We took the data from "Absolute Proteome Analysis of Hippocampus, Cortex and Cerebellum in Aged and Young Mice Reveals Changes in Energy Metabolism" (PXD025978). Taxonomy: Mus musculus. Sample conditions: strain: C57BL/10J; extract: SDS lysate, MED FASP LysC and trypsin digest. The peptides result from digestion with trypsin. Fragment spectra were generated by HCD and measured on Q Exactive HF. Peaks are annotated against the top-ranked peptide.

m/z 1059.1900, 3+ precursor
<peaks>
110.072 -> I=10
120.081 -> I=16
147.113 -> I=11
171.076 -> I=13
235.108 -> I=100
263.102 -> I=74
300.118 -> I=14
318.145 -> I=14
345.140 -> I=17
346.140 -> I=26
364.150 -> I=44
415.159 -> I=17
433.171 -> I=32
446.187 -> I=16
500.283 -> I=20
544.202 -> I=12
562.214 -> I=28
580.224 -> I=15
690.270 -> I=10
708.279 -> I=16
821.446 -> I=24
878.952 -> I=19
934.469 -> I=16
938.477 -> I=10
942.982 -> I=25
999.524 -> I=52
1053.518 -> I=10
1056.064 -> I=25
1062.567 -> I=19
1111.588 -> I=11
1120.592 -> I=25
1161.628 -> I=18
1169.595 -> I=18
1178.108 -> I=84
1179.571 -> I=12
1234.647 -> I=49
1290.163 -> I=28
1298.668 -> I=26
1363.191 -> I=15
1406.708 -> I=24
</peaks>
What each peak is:
  147.113 y1+ +K
  500.283 y4+ +PQQ
  1062.567 y9+
  1161.628 y10+ +V
  821.446 y14++
  878.952 y15++ +N[Deamidated]
  942.982 y16++ +Q
  999.524 y17++ +L
  1056.064 y18++ +I
  1120.592 y19++ +E
  1178.108 y20++ +D
  1234.647 y21++ +I
  1298.668 y22++ +Q
  1363.191 y23++ +E
  1406.708 y24++ +S
  263.102 b2+ +DF
  364.150 b3+ +T
  580.224 b5+ +SE
  708.279 b6+ +Q
  934.469 y16-NH3++
  1111.588 y19-H2O++
  1169.595 y20-NH3++
  1290.163 y22-NH3++
  346.140 b3-H2O+
  433.171 b4-H2O+
  562.214 b5-H2O+
  690.270 b6-H2O+
  235.108 a2+
  1053.518 p-NH3+++
  345.140 int. SEQ
  446.187 int. TSEQ
  110.072 H immonium
  120.081 F immonium
Ranked matches:
* DFTSEQIDEILQN[Deamidated]HTEIVFARTSPQQK | very strong
Mods: deamidation on N13
Calculated monoisotopic mass: 3174.5469 Da
Error: +0.4 ppm
Cleavages seen: 16 of 26
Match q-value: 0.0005
Protein: Sodium/potassium-transporting ATPase subunit alpha-3 (Atp1a3, Q6PIC6)
Taxon: Mus musculus
Order not shown by the fragments: D1-F2, H14-I17, F19-S23, P24-Q26